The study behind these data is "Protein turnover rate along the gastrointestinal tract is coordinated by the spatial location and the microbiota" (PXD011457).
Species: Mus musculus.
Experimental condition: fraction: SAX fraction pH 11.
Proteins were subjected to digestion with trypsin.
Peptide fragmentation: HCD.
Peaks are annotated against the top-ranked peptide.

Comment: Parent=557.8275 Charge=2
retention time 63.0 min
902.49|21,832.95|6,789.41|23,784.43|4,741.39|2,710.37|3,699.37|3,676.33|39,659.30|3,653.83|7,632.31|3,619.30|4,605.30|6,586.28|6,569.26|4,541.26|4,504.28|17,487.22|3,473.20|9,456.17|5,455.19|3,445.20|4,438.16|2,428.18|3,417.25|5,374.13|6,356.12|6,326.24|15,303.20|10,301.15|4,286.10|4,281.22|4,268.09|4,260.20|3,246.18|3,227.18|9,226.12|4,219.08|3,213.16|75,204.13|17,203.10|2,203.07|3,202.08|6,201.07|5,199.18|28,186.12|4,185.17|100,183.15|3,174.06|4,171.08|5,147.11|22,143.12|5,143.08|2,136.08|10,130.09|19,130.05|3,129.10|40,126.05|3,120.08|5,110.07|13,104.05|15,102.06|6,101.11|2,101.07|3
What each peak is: 147.11 (y1), 204.13 (y2), 303.20 (y3), 417.25 (y4), 504.28 (y5), 619.30 (y6), 676.33 (y7), 789.41 (y8), 902.49 (y9), 213.16 (b2), 326.24 (b3), 129.10 (y1-H2O), 130.09 (y1-NH3), 186.12 (y2-H2O), 301.15 (y6-H2O++), 659.30 (y7-NH3), 185.17 (a2), 199.18 (internal IL-CO), 202.08 (internal SN), 203.07 (internal DS), 227.18 (internal IL), 374.13 (internal GDSN), 101.11 (immonium K)
Interpretation: VILIGDSNVGK (secure, 99%)
Mods: none
Calculated mass: 1113.6394 Da
Species: Mus musculus
Precursor neutral mass: 1113.640 Da
Residues whose order the peaks leave open: V1-I2